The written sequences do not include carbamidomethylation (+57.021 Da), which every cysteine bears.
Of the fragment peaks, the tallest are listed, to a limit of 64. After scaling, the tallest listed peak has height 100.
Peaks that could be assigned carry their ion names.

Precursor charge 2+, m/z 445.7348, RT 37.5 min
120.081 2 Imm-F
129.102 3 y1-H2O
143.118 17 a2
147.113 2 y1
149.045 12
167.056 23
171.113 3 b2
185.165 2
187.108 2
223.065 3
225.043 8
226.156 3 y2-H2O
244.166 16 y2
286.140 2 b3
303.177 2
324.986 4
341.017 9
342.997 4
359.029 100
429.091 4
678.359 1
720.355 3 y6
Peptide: GIDVFDPK [fair, 75%]; or something unlisted [speculative, 25%]
Precursor neutral mass: 889.455 Da

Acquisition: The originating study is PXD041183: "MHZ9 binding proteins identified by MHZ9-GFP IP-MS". The material is from Oryza sativa. Recorded for this sample: material: etiolated seedlings; treatment: ethylene; dose: 10 μL/L; time: 8 h ethylene, 2-day-old seedlings; extract: GFP-Trap immunoprecipitation. Proteolysis: trypsin. Which instrument? Q Exactive.